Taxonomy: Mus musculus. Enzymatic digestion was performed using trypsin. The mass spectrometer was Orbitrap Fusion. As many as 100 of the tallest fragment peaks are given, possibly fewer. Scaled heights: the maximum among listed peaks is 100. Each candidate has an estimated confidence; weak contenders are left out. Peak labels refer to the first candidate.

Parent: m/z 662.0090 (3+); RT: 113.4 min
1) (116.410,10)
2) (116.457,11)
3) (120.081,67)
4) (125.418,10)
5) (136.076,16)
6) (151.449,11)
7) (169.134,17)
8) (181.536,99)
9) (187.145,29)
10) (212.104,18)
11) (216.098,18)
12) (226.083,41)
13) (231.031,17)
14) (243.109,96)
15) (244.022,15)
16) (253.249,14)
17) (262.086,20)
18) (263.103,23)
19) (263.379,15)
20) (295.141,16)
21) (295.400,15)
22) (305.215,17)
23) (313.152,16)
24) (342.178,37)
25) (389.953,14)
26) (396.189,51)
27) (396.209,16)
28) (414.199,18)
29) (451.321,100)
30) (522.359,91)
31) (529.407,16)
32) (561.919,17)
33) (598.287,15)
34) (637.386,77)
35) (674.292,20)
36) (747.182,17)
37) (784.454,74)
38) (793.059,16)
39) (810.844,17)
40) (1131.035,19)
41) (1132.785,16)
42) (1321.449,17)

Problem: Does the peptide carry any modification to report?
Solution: Yes, this peptide carries oxidation on M5 and a TMTpro tag on K15.

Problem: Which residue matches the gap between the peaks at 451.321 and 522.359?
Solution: Gap: 71.038 | Match: alanine (A) | Residue mass: 71.037

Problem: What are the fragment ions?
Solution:
m/z 120.081: imm. F
m/z 212.104: int NP
m/z 216.098: int TN
m/z 226.083: b2-NH3
m/z 243.109: b2
m/z 262.086: int M(+15.99)N
m/z 263.103: int FD
m/z 295.141: int NPT-H2O
m/z 305.215: tag ion
m/z 313.152: int NPT
m/z 342.178: b3
m/z 396.189: b4-NH3
m/z 414.199: int PTNT
m/z 451.321: y1
m/z 522.359: y2
m/z 637.386: y3
m/z 674.292: b6
m/z 784.454: y4

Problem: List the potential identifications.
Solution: NQVAM(+15.99)NPTNTIFDAK(+304.21) - 99%

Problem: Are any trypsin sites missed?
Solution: No missed sites.

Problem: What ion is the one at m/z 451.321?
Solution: m/z 451.321 is labelled y1, which refers to the last residue (K), charge 1+.

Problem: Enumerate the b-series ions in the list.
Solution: b2, b3 and b6.